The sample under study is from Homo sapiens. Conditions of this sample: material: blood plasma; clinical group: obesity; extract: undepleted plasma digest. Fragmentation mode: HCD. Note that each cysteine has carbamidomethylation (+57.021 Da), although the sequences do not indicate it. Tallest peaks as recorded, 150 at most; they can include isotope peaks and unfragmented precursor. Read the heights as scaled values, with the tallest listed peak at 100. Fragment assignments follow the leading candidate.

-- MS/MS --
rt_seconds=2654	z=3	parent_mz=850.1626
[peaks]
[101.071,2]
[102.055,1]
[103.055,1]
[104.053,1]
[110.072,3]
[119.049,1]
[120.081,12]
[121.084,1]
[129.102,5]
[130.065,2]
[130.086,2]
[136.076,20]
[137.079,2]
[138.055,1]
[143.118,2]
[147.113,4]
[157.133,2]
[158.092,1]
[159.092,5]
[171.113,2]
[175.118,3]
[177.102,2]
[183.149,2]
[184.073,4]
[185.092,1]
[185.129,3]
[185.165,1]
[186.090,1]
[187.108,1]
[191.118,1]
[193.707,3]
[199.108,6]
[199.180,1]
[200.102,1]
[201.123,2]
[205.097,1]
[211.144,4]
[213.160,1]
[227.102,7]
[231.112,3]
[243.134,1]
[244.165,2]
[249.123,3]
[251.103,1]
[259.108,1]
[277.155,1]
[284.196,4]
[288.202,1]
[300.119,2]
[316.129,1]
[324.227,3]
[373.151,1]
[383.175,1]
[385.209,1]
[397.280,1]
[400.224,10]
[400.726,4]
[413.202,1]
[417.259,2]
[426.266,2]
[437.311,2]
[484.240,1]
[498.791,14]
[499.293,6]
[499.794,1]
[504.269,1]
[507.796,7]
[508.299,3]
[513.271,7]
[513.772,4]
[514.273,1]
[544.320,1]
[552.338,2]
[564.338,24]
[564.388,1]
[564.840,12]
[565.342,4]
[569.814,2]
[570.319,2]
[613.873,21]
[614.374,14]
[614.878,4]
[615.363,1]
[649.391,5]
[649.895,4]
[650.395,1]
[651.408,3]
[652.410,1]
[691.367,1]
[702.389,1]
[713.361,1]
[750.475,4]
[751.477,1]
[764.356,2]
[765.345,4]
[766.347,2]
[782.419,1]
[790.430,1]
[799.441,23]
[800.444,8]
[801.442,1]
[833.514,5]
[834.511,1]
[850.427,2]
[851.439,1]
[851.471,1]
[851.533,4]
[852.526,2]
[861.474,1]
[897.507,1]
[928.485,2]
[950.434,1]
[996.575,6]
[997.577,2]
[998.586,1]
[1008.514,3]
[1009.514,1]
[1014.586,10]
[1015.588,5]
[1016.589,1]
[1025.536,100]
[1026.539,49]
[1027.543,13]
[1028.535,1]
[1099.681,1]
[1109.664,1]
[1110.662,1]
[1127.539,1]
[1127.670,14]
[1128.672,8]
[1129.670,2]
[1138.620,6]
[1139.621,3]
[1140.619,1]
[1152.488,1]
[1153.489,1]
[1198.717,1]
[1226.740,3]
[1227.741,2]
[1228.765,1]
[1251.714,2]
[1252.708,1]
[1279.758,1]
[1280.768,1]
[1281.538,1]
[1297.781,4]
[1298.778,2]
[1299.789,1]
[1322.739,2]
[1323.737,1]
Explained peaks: y1 175.118 | y2 288.202 | y4 544.320 | y5 615.363 | y6 702.389 | y7 799.441 | y7++ 400.224 | y8 928.485 | y9 1025.536 | y9++ 513.271 | y10 1138.620 | y10++ 569.814 | y11 1251.714 | y12 1322.739 | b2 211.144 | b3 324.227 | b4 437.311 | b5 552.338 | b6 651.408 | b7 750.475 | b9 1014.586 | b10 1127.670 | b11 1226.740 | b12 1297.781 | y1-NH3 158.092 | y7-NH3 782.419 | y9-NH3 1008.514 | y9-H2O++ 504.269 | b8-H2O 833.514 | b9-H2O 996.575 | b10-H2O 1109.664 | b12-H2O 1279.758 | a2 183.149 | a10 1099.681 | int VA-CO 143.118 | int AL-CO 157.133 | int VA 171.113 | int PS 185.092 | int AL 185.129 | int LV-CO 185.165 | int PE-CO 199.108 | int AQ 200.102 | int VT 201.123 | int LV 213.160 | int PE 227.102 | int YL 277.155 | int LVA 284.196 | int LVAL 397.280 | Imm-Q 101.071 | Imm-E 102.055 | Imm-Y 136.076 | Imm-Y isotope 137.079 | y7++ isotope 400.726 | y9++ isotope 513.772 | y9++ 2nd isotope 514.273 | y10++ isotope 570.319 | b6 isotope 652.410 | b7 isotope 751.477 | y7 isotope 800.444 | y7 2nd isotope 801.442 | b8-H2O isotope 834.511 | b9-H2O isotope 997.577 | b9-H2O 2nd isotope 998.586 | y9-NH3 isotope 1009.514 | b9 isotope 1015.588 | b9 2nd isotope 1016.589 | y9 isotope 1026.539 | y9 2nd isotope 1027.543 | b10-H2O isotope 1110.662 | b10 isotope 1128.672 | b10 2nd isotope 1129.670 | y10 isotope 1139.621 | y10 2nd isotope 1140.619 | b11 isotope 1227.741 | y11 isotope 1252.708 | b12-H2O isotope 1280.768 | b12 isotope 1298.778 | b12 2nd isotope 1299.789 | y12 isotope 1323.737
Rank 1: PLLIDVVTYLVALIPEPSAQQLR
Reliability: firm, 99%
Chemical formula: C119H198N28O33; Matched intensity: 65%; Bonds covered: 19 of 22; Protein match: Apolipoprotein B-100 (APOB, P04114); Position in protein: 405-427; Protein's organism: Homo sapiens; Observed mass: 2547.466 Da; Order not fixed by the main ion series: P1-L2, T8-Y9